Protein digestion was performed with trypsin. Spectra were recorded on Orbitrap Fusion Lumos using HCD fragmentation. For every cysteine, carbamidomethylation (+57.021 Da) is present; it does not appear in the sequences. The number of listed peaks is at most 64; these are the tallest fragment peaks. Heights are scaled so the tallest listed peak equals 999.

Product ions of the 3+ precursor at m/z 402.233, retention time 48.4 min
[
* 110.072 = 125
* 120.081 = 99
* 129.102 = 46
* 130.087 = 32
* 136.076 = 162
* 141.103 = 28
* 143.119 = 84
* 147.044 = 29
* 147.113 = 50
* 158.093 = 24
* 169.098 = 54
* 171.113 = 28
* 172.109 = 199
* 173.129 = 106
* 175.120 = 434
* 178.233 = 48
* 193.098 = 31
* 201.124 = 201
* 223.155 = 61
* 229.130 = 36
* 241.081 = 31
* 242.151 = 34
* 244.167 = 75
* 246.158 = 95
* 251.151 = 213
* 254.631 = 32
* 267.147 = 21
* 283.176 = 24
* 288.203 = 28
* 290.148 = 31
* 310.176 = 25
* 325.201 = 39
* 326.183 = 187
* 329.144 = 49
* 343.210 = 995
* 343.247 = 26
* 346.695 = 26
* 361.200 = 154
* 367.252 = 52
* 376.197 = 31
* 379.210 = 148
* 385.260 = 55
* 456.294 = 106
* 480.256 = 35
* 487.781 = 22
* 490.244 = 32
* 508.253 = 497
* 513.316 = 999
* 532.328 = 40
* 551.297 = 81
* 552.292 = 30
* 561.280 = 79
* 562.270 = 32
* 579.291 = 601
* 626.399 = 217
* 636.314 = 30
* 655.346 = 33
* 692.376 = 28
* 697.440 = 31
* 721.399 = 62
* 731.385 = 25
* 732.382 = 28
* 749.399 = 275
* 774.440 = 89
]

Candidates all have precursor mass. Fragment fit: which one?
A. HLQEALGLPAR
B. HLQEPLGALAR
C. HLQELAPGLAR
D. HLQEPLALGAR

(A)
Matched b and y fragment ions: 17 for A, 7 for B, 10 for C and 7 for D.

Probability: 0.99
Fragment matches: [(110.072, "imm(H)"), (141.103, "int PA-28"), (143.119, "int LG-28"), (158.093, "y1-17"), (169.098, "int PA"), (171.113, "int LG"), (172.109, "y3^2+"), (175.120, "y1"), (223.155, "a2"), (229.130, "y2-17"), (242.151, "int LQ"), (246.158, "y2"), (251.151, "b2"), (254.631, "b4^2+"), (290.148, "b5^2+"), (325.201, "y3-18"), (326.183, "y3-17"), (343.210, "y3"), (346.695, "b6^2+"), (361.200, "b3-18"), (379.210, "b3"), (456.294, "y4"), (480.256, "a4"), (490.244, "b4-18"), (508.253, "b4"), (513.316, "y5"), (551.297, "a5"), (561.280, "b5-18"), (562.270, "b5-17"), (579.291, "b5"), (626.399, "y6"), (692.376, "b6"), (697.440, "y7"), (721.399, "a7"), (731.385, "b7-18"), (749.399, "b7")]